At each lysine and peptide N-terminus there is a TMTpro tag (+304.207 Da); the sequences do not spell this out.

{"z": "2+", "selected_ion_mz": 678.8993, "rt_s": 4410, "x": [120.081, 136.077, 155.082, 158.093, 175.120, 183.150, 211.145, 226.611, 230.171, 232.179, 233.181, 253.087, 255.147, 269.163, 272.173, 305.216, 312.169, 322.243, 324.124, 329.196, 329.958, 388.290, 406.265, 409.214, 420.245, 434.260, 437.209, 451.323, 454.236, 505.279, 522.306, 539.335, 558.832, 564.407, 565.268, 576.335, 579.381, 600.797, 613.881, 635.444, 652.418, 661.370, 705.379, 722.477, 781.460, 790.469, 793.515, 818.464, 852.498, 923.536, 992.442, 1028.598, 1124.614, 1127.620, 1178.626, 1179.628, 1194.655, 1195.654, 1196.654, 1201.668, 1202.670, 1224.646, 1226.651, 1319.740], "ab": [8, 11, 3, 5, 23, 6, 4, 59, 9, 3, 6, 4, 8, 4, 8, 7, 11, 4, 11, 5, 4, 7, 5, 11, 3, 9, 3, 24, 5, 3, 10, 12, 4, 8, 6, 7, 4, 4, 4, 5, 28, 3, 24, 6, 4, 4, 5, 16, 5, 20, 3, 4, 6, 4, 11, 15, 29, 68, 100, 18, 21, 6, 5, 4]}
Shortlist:
1. EAAELPLGPR (confidence 0.99)
PTMs: only the fixed ones; Elemental formula: C54[13C]7H102N14[15N]2O18; Error: +7.9 ppm; Explained intensity: 29%; Cleavages seen: 8 of 9; Protein: Nesprin-1 (Syne1, Q6ZWR6); Protein positions: 1400-1409; Organism: Mus musculus; Precursor neutral mass: 1355.784 Da
Peaks accounted for:
- 175.120: y1
- 272.173: y2
- 329.196: y3
- 539.335: y5
- 652.418: y6
- 781.460: y7
- 852.498: y8
- 923.536: y9
- 434.260: b1
- 576.335: b3
- 705.379: b4
- 818.464: b5
- 1028.598: b7
- 158.093: y1-NH3
- 255.147: y2-NH3
- 312.169: y3-NH3
- 522.306: y5-NH3
- 406.265: a1
- 790.469: a5
- 305.216: whole tag

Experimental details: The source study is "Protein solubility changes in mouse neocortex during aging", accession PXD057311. The sample under study is from Mus musculus. Sample conditions: run type: fraction series; material: neocortex; fraction: basic pH fraction 54. Peptides were produced with trypsin as the protease. Which instrument and fragmentation? Orbitrap Exploris 480 and HCD.